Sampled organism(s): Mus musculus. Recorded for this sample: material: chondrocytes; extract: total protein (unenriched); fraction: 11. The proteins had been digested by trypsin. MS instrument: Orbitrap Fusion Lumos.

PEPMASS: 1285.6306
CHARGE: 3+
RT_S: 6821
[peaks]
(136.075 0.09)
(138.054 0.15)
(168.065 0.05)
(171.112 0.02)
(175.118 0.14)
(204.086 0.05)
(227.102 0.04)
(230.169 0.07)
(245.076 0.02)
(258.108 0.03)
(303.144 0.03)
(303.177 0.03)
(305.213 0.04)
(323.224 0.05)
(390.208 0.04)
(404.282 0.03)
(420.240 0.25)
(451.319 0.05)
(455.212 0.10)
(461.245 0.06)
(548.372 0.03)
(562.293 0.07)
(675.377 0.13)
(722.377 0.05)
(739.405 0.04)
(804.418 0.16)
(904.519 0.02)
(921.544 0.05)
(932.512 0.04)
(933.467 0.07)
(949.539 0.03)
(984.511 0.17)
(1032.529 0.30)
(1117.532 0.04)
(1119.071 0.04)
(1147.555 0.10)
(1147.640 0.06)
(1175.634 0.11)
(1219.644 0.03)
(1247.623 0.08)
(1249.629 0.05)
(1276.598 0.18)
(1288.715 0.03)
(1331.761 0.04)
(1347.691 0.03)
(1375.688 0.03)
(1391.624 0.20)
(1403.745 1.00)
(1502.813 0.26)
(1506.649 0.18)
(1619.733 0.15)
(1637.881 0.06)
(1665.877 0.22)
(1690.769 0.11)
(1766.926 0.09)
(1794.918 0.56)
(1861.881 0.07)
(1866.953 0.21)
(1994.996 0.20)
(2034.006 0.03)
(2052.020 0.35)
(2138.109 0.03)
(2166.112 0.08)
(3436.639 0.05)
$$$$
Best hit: [+304.2071]-DYRPIPELDVYEAEGLALDDEDVEELTASQR, 0.99
PTMs: a TMTpro tag on the N-terminus | Formula: C161[13C]7H261N39[15N]2O62 | Monoisotopic mass: 3853.8706 Da | Precursor mass error: -0.2 ppm | Bonds covered: 26 of 30 | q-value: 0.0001 | From protein: DNA replication licensing factor MCM2 (Mcm2, P97310) | Precursor neutral mass: 3853.870 Da
Interpreted peaks: y1 175.12; y2 303.18; y3 390.21; y4 461.25; y5 562.29; y6 675.38; y7 804.42; y8 933.47; y9 1032.53; y10 1147.56; y11 1276.60; y12 1391.62; y13 1506.65; y14 1619.73; y15 1690.77; b1 420.24; b3 739.41; b5 949.54; b7 1175.63; b8 1288.72; b9 1403.75; b10 1502.81; b11 1665.88; b12 1794.92; b14 1995.00; b15 2052.02; b3-NH3 722.38; b5-NH3 932.51; b15-H2O 2034.01; a5 921.54; a7 1147.64; a11 1637.88; a12 1766.93; internal GL 171.11; internal PE 227.10; internal DE 245.08; internal AEG 258.11; internal PELD 455.21; imm Y 136.08; cleaved tag 305.21